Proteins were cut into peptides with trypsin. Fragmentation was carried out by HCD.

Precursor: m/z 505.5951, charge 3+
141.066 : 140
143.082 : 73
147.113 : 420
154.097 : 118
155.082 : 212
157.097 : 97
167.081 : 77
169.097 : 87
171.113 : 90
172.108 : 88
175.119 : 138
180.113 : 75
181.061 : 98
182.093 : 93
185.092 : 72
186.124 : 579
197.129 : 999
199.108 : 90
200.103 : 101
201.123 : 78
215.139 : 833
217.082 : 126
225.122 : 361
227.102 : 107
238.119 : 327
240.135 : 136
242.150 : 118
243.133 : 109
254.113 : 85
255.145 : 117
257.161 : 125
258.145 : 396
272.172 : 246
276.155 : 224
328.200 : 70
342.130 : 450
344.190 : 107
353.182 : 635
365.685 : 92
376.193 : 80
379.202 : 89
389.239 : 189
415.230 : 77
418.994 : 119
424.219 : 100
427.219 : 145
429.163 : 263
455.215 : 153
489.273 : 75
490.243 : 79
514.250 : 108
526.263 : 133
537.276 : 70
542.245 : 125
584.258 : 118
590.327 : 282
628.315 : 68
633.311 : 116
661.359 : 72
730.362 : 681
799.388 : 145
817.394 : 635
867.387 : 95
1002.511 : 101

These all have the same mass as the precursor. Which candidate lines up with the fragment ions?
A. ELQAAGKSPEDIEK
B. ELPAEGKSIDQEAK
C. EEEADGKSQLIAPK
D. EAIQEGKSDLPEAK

ELQAAGKSPEDIEK, choice A.

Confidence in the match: almost certain
Ions assigned: 143.08 = AA internal; 147.11 = y1; 157.10 = SP-CO internal; 167.08 = SP-H2O internal; 172.11 = QA-CO internal; 185.09 = SP internal; 186.12 = GK internal; 199.11 = PE-CO internal; 200.10 = QA internal; 215.14 = a2; 225.12 = b2-H2O; 227.10 = PE internal; 242.15 = LQ internal; 243.13 = b2; 257.16 = AGK internal; 258.15 = y2-H2O; 276.16 = y2; 328.20 = AAGK internal; 342.13 = PED internal; 344.19 = AGKS internal; 353.18 = b3-H2O; 365.69 = y6(2+); 389.24 = y3; 424.22 = b4-H2O; 429.16 = SPED internal; 455.22 = PEDI internal; 537.28 = y10(2+); 584.26 = PEDIE internal; 628.32 = y12-NH3(2+); 633.31 = y5; 730.36 = y6; 799.39 = y7-H2O; 817.39 = y7; 1002.51 = y9